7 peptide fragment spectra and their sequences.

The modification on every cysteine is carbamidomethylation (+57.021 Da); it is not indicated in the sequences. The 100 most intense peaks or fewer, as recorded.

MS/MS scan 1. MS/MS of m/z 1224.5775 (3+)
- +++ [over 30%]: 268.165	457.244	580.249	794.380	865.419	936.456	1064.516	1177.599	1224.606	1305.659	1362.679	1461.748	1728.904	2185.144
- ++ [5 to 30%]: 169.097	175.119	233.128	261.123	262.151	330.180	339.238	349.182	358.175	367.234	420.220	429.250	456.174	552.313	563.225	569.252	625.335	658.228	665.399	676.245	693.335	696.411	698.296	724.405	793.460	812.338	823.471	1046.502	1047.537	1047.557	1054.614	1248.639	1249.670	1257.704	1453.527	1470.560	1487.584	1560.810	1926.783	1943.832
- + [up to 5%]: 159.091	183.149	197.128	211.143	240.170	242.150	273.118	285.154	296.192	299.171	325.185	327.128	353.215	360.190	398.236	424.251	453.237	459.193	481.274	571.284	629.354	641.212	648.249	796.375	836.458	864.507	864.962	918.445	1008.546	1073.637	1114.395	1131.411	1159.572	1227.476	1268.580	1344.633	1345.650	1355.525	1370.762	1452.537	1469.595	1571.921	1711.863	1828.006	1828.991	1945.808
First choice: GSQWGCPDNELENPPYVPAVVGGALQAATICASSR
Confidence in the match: 99%
Interpreted peaks: y1 (175.119) | y2 (262.151) | y3 (349.182) | y4 (420.220) | y5 (580.249) | y6 (693.335) | y7 (794.380) | y8 (865.419) | y9 (936.456) | y10 (1064.516) | y11 (1177.599) | y12 (1248.639) | y13 (1305.659) | y14 (1362.679) | y15 (1461.748) | y16 (1560.810) | y18 (1728.904) | y18^2 (864.962) | y22 (2185.144) | b3 (273.118) | b6 (676.245) | b10 (1131.411) | b13 (1487.584) | b17 (1943.832) | y5-NH3 (563.225) | y9-H2O (918.445) | y10-H2O (1046.502) | y14-NH3 (1345.650) | b10-NH3 (1114.395) | b11-NH3 (1227.476) | b12-H2O (1355.525) | b13-NH3 (1470.560) | b17-NH3 (1926.783) | internal PA (169.097) | internal VP (197.128) | internal PY-CO (233.128) | internal LQ (242.150) | internal PY (261.123) | internal VPA (268.165) | internal VGGA (285.154) | internal GGAL (299.171) | internal PDN (327.128) | internal PPY (358.175) | internal PYV (360.190) | internal VPAV (367.234) | internal PDNE (456.174) | internal PPYV (457.244) | internal PAVVGG (481.274) | internal PPYVPA (625.335) | internal PDNELE (698.296) | imm. W (159.091)

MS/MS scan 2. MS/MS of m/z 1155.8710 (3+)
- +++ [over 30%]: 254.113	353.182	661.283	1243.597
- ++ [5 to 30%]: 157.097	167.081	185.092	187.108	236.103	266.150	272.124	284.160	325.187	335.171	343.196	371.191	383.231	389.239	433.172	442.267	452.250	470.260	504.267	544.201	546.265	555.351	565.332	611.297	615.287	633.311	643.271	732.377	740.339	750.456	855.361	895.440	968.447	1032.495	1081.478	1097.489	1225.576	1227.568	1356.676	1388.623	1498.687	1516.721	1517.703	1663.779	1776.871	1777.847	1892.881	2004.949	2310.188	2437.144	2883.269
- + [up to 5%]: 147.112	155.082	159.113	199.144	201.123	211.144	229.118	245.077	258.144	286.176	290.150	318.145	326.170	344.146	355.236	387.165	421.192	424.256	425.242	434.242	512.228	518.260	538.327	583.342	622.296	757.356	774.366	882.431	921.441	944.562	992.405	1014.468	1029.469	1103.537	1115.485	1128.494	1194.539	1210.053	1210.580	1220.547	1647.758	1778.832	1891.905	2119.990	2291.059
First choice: SPSVVISDDEPGYDLDLFCIPNHYVEDLEK
Confidence in the match: 99%
Species: Cricetulus griseus
Interpreted peaks: y1 (147.112) | y3 (389.239) | y4 (504.267) | y5 (633.311) | y6 (732.377) | y7 (895.440) | y8 (1032.495) | y10 (1243.597) | y10^2 (622.296) | y11 (1356.676) | y12 (1516.721) | y13 (1663.779) | y14 (1776.871) | y15 (1891.905) | y16 (2004.949) | y17 (2119.990) | y20 (2437.144) | y24 (2883.269) | y25^2 (1498.687) | b2 (185.092) | b3 (272.124) | b4 (371.191) | b5 (470.260) | b6 (583.342) | b10 (1029.469) | y2-H2O (258.144) | y5-H2O (615.287) | y10-H2O (1225.576) | y20-H2O^2 (1210.053) | y20-NH3^2 (1210.580) | b2-H2O (167.081) | b3-H2O (254.113) | b4-H2O (353.182) | b5-H2O (452.250) | b6-H2O (565.332) | b9-H2O (882.431) | a2 (157.097) | a4 (343.196) | a5 (442.267) | a6 (555.351) | internal PG (155.082) | internal SV-CO (159.113) | internal SV (187.108) | internal VV (199.144) | internal IS (201.123) | internal IP (211.144) | internal DL (229.118) | internal DE (245.077) | internal PSV-H2O (266.150) | internal PSV (284.160) | internal SVV (286.176) | internal PGY (318.145) | internal IPN (325.187) | internal DLD (344.146) | internal PSVV (383.231) | internal LFC (421.192) | internal PGYD (433.172) | internal PNHY (512.228) | internal PNHYV (611.297) | internal PGYDLD (661.283) | internal PNHYVE (740.339)

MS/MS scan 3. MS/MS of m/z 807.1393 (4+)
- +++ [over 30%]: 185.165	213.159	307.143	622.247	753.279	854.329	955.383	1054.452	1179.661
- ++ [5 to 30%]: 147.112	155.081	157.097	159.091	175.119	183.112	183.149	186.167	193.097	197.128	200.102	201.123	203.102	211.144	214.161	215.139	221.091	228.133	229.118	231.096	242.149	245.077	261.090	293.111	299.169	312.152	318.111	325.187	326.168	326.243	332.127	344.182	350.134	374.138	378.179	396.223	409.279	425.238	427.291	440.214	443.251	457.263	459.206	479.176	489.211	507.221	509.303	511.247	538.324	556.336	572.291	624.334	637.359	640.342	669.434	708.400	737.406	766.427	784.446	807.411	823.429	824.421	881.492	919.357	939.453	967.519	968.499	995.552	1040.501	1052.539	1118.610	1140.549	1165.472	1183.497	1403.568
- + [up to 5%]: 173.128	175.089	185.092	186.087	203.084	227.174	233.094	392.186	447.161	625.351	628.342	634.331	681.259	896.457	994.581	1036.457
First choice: VIITEIDPINALQAAMEGYEVTTMDEACK
Confidence in the match: 99%
Species: Cricetulus griseus
Interpreted peaks: y1 (147.112) | y2 (307.143) | y3 (378.179) | y4 (507.221) | y5 (622.247) | y7 (854.329) | y8 (955.383) | y9 (1054.452) | y10 (1183.497) | y12 (1403.568) | b2 (213.159) | b3 (326.243) | b4 (427.291) | b5 (556.336) | b7 (784.446) | b8 (881.492) | b9 (994.581) | b11 (1179.661) | y4-H2O (489.211) | y10-H2O (1165.472) | b4-H2O (409.279) | b5-H2O (538.324) | b7-H2O (766.427) | a2 (185.165) | internal VT-CO (173.128) | internal AM-CO (175.089) | internal VT-H2O (183.112) | internal PI-CO (183.149) | internal TT-H2O (185.092) | internal NA (186.087) | internal GY-CO (193.097) | internal IT-H2O (197.128) | internal QA (200.102) | internal VT (201.123) | internal AM (203.084) | internal TT (203.102) | internal PI (211.144) | internal IT (215.139) | internal GY (221.091) | internal II (227.174) | internal IN (228.133) | internal ID (229.118) | internal TE (231.096) | internal TM (233.094) | internal LQ (242.149) | internal DE (245.077) | internal ME (261.090) | internal YE (293.111) | internal INA (299.169) | internal MEG (318.111) | internal PIN (325.187) | internal IDP (326.168) | internal AME (332.127) | internal ITE (344.182) | internal EGY (350.134) | internal PINA (396.223) | internal DPIN (440.214) | internal IITE (457.263) | internal TEID (459.206) | internal EGYE (479.176) | internal PINAL (509.303) | a2 13C (186.167) | b2 13C (214.161)

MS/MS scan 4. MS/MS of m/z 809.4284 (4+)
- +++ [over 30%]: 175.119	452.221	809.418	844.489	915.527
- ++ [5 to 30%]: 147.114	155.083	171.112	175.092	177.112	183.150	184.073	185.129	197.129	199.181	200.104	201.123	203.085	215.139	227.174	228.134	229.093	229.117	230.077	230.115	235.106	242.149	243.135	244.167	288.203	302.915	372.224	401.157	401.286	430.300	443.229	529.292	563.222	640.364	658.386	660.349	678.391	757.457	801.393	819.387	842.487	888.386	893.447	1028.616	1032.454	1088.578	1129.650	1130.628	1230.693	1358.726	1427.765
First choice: MASSLSELSGSVAQTVTQVQTTLASVQELLR
Confidence in the match: 90%
Interpreted peaks: y1 (175.119) | y2 (288.203) | y3 (401.286) | y5 (658.386) | y6 (757.457) | y7 (844.489) | y8 (915.527) | y9 (1028.616) | y10 (1129.650) | y11 (1230.693) | b2 (203.085) | b8 (819.387) | b8-H2O (801.393) | b11-H2O (1032.454) | a2 (175.092) | internal VA (171.112) | internal LA (185.129) | internal TL-H2O (197.129) | internal LL-CO (199.181) | internal AQ (200.104) | internal SL (201.123) | internal TL (215.139) | internal LL (227.174) | internal QV (228.134) | internal QT (230.115) | internal EL (243.135)

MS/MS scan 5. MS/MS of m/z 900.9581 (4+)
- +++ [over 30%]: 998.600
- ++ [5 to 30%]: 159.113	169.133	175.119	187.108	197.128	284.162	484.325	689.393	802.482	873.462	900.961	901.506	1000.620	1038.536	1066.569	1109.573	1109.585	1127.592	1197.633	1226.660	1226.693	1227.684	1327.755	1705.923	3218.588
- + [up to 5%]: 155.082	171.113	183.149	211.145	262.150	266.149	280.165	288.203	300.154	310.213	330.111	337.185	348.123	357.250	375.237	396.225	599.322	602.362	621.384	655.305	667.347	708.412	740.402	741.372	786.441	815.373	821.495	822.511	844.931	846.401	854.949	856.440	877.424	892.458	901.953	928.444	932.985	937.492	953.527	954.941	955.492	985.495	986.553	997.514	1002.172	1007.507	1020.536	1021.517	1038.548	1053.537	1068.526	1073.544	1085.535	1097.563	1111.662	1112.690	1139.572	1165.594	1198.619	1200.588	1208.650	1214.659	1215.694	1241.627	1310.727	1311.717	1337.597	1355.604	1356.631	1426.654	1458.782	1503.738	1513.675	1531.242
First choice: SVPVSAGGEGETSLHSLEASPLGQLMNMLSHPVIR
Confidence in the match: 90%
Interpreted peaks: y1 (175.119) | y2 (288.203) | y4 (484.325) | y5 (621.384) | y6 (708.412) | y7 (821.495) | y9 (1066.569) | y10 (1197.633) | y10^2 (599.322) | y11 (1310.727) | y15 (1705.923) | y21^2 (1165.594) | y31 (3218.588) | y31^3 (1073.544) | b2 (187.108) | b3 (284.162) | b22^2 (1053.537) | b3-H2O (266.149) | a2 (159.113) | parent^4 (900.961) | internal PVI (310.213) | internal PLGQ (396.225)

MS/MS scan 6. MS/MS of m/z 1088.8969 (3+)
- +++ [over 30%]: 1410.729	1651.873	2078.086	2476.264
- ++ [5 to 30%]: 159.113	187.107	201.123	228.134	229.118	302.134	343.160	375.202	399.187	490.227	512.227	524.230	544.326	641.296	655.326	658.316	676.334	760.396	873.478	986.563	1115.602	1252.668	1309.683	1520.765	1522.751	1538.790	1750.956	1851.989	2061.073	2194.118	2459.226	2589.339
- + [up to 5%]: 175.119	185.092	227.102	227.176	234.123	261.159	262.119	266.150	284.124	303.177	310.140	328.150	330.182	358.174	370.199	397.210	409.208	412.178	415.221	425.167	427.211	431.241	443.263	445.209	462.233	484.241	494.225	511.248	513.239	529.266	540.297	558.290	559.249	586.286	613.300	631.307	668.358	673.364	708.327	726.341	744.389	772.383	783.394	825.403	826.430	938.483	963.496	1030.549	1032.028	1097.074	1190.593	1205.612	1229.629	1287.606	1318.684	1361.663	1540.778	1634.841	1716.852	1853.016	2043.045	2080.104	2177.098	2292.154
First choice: SVDLNFLPSVDPETVLQTGHELLSELQQR
Confidence in the match: 99%
Species: Cricetulus griseus
Interpreted peaks: y1 (175.119) | y2 (303.177) | y3 (431.241) | y4 (544.326) | y5 (673.364) | y6 (760.396) | y7 (873.478) | y8 (986.563) | y9 (1115.602) | y10 (1252.668) | y11 (1309.683) | y12 (1410.729) | y13 (1538.790) | y14 (1651.873) | y14^2 (826.430) | y15 (1750.956) | y16 (1851.989) | y18 (2078.086) | y19^2 (1097.074) | y20 (2292.154) | y22 (2476.264) | y23 (2589.339) | b2 (187.107) | b3 (302.134) | b4 (415.221) | b5 (529.266) | b6 (676.334) | y13-H2O (1520.765) | y14-NH3 (1634.841) | y18-NH3 (2061.073) | y18-H2O^2 (1030.549) | y22-NH3 (2459.226) | y22-H2O^2 (1229.629) | b3-H2O (284.124) | b4-H2O (397.210) | b5-H2O (511.248) | b5-NH3 (512.227) | b6-H2O (658.316) | b7-NH3 (772.383) | a2 (159.113) | internal PS (185.092) | internal TV (201.123) | internal PE (227.102) | internal LL (227.176) | internal LN (228.134) | internal DL (229.118) | internal NF-CO (234.123) | internal FL (261.159) | internal NF (262.119) | internal PET-H2O (310.140) | internal PET (328.150) | internal DLN (343.160) | internal LNF (375.202) | internal PSVD (399.187) | internal DLNF (490.227) | internal PETVLQ (668.358)

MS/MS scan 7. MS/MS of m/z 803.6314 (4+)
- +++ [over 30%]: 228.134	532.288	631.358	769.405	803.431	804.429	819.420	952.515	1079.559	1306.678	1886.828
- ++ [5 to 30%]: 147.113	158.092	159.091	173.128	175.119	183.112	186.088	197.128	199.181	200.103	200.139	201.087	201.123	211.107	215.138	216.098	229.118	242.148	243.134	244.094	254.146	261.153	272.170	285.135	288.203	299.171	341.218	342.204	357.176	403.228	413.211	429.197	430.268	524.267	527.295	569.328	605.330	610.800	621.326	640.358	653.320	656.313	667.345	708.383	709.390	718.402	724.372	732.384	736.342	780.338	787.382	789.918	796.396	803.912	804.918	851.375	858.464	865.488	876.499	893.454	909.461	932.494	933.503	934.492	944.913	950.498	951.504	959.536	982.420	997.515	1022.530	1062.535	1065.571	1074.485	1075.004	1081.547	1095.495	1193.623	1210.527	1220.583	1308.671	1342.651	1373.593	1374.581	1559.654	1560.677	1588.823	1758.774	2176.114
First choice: VQLDLAEIDLSQGAAQWYDLMDDKDKGSS
Confidence in the match: 99%
Species: Cricetulus griseus
Interpreted peaks: y6 (621.326) | y7 (736.342) | y8 (851.375) | y9 (982.420) | y10 (1095.495) | y11 (1210.527) | y12 (1373.593) | y13 (1559.654) | y13^2 (780.338) | y15 (1758.774) | y17 (1886.828) | b2 (228.134) | b3 (341.218) | b5 (569.328) | b6 (640.358) | b7 (769.405) | b9 (997.515) | b2-NH3 (211.107) | b12-NH3 (1308.671) | a2 (200.139) | internal GAA (200.103) | internal LDL (342.204) | internal QLD (357.176) | internal DLAE (429.197) | imm. W (159.091)

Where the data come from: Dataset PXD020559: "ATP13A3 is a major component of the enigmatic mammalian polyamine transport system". Species of origin: Cricetulus griseus. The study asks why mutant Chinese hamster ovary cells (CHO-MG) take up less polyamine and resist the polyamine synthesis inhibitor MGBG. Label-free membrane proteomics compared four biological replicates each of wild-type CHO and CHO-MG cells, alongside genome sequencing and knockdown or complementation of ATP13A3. The proteins were cleaved with trypsin. Acquired on Q Exactive HF. The software merged each recognised isotope cluster into one peak at charge 1.